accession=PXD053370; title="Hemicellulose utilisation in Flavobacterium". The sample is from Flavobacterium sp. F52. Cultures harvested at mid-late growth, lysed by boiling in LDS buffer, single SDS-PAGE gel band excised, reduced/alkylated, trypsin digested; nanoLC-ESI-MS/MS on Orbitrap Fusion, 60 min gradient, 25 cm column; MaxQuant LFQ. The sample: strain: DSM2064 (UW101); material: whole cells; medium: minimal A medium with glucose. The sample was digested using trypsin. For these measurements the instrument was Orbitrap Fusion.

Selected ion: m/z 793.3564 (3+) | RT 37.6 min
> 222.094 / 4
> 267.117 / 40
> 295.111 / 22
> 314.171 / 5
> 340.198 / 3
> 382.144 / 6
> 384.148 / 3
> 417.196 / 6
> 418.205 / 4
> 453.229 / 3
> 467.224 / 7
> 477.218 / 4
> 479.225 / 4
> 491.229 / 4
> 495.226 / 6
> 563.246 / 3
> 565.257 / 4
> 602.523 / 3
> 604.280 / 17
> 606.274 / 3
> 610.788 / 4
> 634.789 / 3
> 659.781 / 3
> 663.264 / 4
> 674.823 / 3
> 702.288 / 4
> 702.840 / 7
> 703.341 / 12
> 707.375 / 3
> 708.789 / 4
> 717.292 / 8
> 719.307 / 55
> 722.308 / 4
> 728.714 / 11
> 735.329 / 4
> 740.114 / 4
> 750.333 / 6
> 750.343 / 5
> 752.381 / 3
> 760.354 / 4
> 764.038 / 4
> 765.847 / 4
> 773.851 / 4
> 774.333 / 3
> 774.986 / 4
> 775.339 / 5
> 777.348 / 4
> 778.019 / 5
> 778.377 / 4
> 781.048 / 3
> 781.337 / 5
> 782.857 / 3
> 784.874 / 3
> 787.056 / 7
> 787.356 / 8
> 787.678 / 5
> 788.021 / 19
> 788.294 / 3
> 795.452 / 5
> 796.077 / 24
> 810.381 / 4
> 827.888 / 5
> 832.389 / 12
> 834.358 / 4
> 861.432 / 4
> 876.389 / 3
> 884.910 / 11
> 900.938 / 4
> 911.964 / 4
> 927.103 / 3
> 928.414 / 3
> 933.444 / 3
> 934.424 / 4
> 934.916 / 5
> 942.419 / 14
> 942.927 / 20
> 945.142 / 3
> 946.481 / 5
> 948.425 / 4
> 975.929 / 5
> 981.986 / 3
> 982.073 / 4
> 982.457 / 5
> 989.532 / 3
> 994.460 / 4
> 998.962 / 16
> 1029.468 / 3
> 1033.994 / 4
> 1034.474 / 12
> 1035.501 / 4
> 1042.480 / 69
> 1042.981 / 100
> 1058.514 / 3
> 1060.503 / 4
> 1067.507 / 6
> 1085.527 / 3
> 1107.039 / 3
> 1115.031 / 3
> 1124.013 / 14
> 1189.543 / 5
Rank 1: MYSLDNSYSKEDLLDWENR
Estimated probability: 0.50
Other candidates: MYSLDNSYSKEDLIDWENR (prob. 0.50)
The I/L forms fit the peaks equally well.
Observed mass: 2377.047 Da
Assignments under the best match:
267.12,a2
295.11,b2
382.14,b3
418.21,y3
477.22,b4-H2O
495.23,b4
604.28,y4
659.78,b11++
702.29,y5-NH3
702.84,y11++
703.34,y11++ isotope
708.79,b12-NH3++
717.29,b12++
719.31,y5
773.85,b13++
787.36,precursor-H2O+++
787.68,precursor-NH3+++
827.89,y13++
832.39,y6
876.39,y14-NH3++
884.91,y14++
942.42,y15++
942.93,y15++ isotope
998.96,y16++
1042.48,y17++
1042.98,y17++ isotope
1060.50,y8
1124.01,y18++